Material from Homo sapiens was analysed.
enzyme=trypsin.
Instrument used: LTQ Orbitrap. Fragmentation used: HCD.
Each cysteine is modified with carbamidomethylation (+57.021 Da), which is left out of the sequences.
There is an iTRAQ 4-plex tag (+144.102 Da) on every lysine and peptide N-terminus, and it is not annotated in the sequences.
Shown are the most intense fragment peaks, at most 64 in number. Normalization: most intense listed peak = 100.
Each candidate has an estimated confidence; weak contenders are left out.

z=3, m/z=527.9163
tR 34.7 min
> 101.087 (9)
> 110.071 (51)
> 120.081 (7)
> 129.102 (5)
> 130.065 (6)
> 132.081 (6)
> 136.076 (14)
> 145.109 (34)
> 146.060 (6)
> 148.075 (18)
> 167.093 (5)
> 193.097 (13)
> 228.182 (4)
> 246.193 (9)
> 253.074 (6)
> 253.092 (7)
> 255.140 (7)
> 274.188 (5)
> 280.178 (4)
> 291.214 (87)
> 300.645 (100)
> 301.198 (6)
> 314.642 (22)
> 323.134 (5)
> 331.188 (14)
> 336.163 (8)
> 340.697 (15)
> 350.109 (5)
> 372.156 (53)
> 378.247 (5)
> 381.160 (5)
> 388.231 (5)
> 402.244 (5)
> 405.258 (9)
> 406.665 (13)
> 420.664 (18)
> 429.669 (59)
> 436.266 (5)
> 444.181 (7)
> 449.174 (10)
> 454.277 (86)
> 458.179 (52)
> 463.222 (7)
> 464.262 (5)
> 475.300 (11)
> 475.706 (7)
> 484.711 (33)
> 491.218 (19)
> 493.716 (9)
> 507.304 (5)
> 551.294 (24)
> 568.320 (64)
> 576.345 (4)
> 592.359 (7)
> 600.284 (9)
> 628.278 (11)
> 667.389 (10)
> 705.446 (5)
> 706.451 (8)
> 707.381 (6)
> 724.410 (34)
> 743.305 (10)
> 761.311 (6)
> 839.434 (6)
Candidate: WCHDN(deam)GVNYK
Match confidence: very strong
Other possibilities: none found
Molecular formula: C64[13C]6H100N18[15N]2O20S; Share of listed intensity explained: 65%; Bond coverage: 9 of 9; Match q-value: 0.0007; Protein match: Fibronectin (FN1, P02751); Location: 2341-2350; Protein's organism: Homo sapiens; Precursor neutral mass: 1580.727 Da
Fragment annotation: 110.071 -> imm(H) | 136.076 -> imm(Y) | 145.109 -> tag ion | 253.092 -> int HD | 274.188 -> y1-NH3 | 291.214 -> y1 | 314.642 -> b3 2+ | 331.188 -> b1 | 372.156 -> b4 2+ | 420.664 -> b5-H2O 2+ | 429.669 -> b5 2+ | 436.266 -> y2-H2O | 449.174 -> b6-H2O 2+ | 454.277 -> y2 | 458.179 -> b6 2+ | 463.222 -> a2 | 491.218 -> b2 | 551.294 -> y3-NH3 | 568.320 -> y3 | 600.284 -> a3 | 628.278 -> b3 | 667.389 -> y4 | 707.381 -> y5-NH3 | 724.410 -> y5 | 743.305 -> b4 | 839.434 -> y6